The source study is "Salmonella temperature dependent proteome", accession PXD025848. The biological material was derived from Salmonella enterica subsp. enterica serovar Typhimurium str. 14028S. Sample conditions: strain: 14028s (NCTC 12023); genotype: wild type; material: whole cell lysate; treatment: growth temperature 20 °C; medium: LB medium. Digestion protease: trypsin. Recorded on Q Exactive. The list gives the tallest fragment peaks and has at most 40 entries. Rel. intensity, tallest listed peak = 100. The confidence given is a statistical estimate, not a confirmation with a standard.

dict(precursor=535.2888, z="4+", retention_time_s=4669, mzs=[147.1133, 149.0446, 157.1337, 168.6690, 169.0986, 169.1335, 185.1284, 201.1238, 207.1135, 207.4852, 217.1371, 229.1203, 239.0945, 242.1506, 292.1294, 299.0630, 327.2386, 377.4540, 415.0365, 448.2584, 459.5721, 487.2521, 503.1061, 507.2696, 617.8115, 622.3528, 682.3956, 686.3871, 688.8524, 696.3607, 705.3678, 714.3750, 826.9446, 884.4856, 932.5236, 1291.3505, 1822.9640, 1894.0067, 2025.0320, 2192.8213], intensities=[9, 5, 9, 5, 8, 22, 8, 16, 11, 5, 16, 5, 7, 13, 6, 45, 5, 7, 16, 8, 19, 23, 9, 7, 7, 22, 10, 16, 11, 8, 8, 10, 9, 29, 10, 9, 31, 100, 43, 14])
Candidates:
  IMAGLDKDIEGEARPQPGIK (confidence 90%)
Molecular formula: C92H156N26O30S
Theoretical neutral mass: 2137.1201 Da
Precursor mass error: +2.8 ppm
Explained intensity: 40%
Backbone bonds with an ion: 6 of 19
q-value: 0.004
Residues the ladder does not order: G4-L5, D6-K7, D8-I19
Peak labels: y18 (1894.0067); y19 (2025.0320); y17 (1822.9640); y6-NH3 (622.3528); a2 (217.1371); y15(2+) (826.9446); y1 (147.1133); y13(2+) (705.3678); y13-H2O(2+) (696.3607)
Probably co-isolated: IAGINIPDQK/2 at m/z 534.81, with b2 (185.1284); b3 (242.1506); y4 (487.2521); y6 (714.3750); y8 (884.4856)